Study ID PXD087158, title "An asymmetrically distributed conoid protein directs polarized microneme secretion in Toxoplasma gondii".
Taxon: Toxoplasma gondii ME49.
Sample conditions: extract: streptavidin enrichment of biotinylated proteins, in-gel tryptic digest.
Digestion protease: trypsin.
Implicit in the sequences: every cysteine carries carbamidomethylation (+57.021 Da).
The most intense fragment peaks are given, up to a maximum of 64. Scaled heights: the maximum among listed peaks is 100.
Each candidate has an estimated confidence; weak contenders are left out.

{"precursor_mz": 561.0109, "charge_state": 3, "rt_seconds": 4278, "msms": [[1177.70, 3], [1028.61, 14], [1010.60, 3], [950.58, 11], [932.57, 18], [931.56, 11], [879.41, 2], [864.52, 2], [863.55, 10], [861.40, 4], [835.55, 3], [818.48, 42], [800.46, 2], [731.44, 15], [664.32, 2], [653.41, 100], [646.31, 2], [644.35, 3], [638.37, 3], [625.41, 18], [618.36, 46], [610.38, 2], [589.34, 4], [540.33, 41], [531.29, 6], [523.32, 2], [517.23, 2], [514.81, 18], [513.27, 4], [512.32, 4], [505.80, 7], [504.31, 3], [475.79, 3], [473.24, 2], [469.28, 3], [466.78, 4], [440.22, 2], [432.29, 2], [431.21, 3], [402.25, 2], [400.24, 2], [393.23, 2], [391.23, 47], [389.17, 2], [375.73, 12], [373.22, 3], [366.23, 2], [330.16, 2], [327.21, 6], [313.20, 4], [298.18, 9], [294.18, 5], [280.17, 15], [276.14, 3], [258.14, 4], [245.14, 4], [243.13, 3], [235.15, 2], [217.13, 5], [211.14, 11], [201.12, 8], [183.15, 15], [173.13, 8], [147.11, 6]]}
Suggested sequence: RQLAALPLSLGGIPFK, 99%
Modified residues: none; Molecular formula: C79H133N21O19; Mass error: +1.3 ppm; Cleavages seen: 11 of 15; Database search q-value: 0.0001; From protein: HTH La-type RNA-binding domain-containing protein (TGME49_268950, S8G965); Order not fixed by the main ion series: R1-A4
Peak identities: 653.41 b6; 391.23 y3; 618.36 y6; 818.48 y8; 540.33 b5; 514.81 y10^2; 932.57 b9-H2O; 731.44 y7; 280.17 PLS-H2O internal; 1028.61 y10; 375.73 b7^2; 211.14 LP internal; 950.58 b9; 931.56 y9; 863.55 b8; 298.18 PLS internal; 201.12 LS internal; 173.13 LS-CO internal; 505.80 y10-H2O^2; 147.11 y1; 327.21 b6^2; 294.18 y2; 466.78 b9-H2O^2; 258.14 SLG internal; 373.22 y3-H2O; 1177.70 b12; 835.55 a8; 1010.60 y10-H2O; 475.79 b9^2; 366.23 y7^2; 523.32 b10-H2O^2; 235.15 b4^2; 800.46 y8-H2O